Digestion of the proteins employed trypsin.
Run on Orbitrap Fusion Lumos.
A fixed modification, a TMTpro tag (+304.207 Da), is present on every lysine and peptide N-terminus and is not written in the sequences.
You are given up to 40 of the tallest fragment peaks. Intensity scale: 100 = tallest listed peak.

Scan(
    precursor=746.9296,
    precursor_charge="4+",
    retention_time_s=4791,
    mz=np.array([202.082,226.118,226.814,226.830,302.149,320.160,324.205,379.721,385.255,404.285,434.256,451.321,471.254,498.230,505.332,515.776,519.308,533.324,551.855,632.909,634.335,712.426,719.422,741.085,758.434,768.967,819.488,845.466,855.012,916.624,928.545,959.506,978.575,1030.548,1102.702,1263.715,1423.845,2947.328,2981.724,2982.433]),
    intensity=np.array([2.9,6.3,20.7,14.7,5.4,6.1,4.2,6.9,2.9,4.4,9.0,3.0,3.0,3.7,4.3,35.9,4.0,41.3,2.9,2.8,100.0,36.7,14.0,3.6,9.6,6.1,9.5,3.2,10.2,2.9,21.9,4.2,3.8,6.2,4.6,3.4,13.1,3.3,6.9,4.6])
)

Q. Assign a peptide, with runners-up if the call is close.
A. EVPQSNAVFATIPSHWVKPLR (almost certain, 99%)

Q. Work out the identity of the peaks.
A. 202.082 internal-SN, 226.118 internal-PQ, 302.149 internal-FAT-H2O, 320.160 internal-FAT, 385.255 y3, 434.256 b1, 498.230 internal-PQSNA, 505.332 a2, 533.324 b2, 551.855 y6^2+, 712.426 y9^2+, 758.434 b4, 768.967 y10^2+, 819.488 y11^2+, 845.466 b5, 855.012 y12^2+, 916.624 y5, 928.545 y13^2+, 959.506 b6, 1030.548 b7, 1102.702 y6, 1423.845 y9

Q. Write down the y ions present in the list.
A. y3, y5, y6, y9, y10, y11, y12 and y13.

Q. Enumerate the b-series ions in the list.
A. b1, b2, b4, b5, b6 and b7.